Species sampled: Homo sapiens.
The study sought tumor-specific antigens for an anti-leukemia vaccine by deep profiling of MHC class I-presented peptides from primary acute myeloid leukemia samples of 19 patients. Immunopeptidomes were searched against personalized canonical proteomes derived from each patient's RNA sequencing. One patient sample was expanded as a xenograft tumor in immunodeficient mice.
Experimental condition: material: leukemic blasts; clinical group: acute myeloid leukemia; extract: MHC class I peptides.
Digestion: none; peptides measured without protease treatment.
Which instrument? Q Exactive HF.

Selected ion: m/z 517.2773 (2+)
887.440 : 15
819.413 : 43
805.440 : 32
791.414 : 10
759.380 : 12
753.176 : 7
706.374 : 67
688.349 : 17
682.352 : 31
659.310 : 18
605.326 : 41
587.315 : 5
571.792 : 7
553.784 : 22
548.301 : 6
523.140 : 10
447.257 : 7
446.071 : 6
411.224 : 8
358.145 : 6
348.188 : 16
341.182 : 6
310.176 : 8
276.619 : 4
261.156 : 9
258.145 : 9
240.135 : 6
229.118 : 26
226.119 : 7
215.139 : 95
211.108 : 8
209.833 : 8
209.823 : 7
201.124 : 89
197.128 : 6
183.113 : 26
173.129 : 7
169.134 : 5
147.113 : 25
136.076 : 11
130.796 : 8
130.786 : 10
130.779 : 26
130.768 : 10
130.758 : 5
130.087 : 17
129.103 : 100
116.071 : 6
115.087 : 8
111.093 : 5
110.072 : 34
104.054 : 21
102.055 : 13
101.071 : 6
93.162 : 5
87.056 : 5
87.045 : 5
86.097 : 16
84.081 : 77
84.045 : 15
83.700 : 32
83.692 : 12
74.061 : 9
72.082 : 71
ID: EVVTGTVSNK (very likely, 90%)
Modified residues: none
Error: -4.9 ppm
Intensity explained: 54%
Cleavages seen: 8 of 9
Species: Homo sapiens
Neutral mass: 1032.540 Da
Labelled peaks:
  72.08 immonium V
  74.06 immonium T
  84.05 immonium E-18
  84.08 immonium K-17
  87.06 immonium N
  102.06 a1
  129.10 y1-18
  130.09 y1-17
  147.11 y1
  201.12 a2
  211.11 b2-18
  229.12 b2
  240.14 internal-VTG-18
  258.15 internal-VTG
  261.16 y2
  310.18 b3-18
  348.19 y3
  411.22 b4-18
  447.26 y4
  548.30 y5
  605.33 y6
  706.37 y7
  805.44 y8
  887.44 b9